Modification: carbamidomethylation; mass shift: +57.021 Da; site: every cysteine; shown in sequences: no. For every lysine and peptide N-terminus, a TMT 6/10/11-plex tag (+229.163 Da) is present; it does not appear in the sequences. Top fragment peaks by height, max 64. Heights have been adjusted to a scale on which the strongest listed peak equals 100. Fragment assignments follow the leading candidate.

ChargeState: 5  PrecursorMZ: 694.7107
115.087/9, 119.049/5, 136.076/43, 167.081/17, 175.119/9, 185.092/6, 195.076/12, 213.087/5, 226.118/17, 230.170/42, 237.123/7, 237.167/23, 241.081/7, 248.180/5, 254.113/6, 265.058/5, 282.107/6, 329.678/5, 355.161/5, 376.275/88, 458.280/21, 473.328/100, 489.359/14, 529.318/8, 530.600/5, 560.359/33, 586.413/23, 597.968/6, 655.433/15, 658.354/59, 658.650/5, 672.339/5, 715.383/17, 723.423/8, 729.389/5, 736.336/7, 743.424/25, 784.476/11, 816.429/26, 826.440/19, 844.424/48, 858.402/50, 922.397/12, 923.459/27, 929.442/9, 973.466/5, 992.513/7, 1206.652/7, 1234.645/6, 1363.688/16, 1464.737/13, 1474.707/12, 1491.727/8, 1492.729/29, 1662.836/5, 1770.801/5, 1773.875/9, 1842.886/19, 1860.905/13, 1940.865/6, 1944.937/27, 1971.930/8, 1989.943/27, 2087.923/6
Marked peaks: 376.275 y1 | 473.328 y2 | 237.167 y2 2+ | 560.359 y3 | 723.423 y4 | 743.424 b4 | 1234.645 b8-H3PO4 | 1363.688 b9-H3PO4 | 1492.729 b10-H3PO4 | 1770.801 b12-H3PO4 | 2087.923 b15-H3PO4 | 136.076 immonium Y | 230.170 intact tag
Shortlist: {"IERDS[Phospho]REHEEPT[Phospho]TSEMAEETYSPK": "40%", "IERDS[Phospho]REHEEPTTS[Phospho]EMAEETYSPK": "30%", "IERDS[Phospho]REHEEPTT[Phospho]SEMAEETYSPK": "15%"}
Neutral mass: 3468.517 Da

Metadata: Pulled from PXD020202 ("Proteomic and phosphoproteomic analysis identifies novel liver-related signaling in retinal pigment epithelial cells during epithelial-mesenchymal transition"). Organism: Homo sapiens. Sample details: strain: hiPSC-derived retinal pigment epithelium (from IMR-90 fibroblast iPSCs); material: cells. Peptides were produced with trypsin as the protease. Mass spectrometer: Q Exactive. Fragment peaks have been charge-reduced to 1+ wherever their charge could be determined.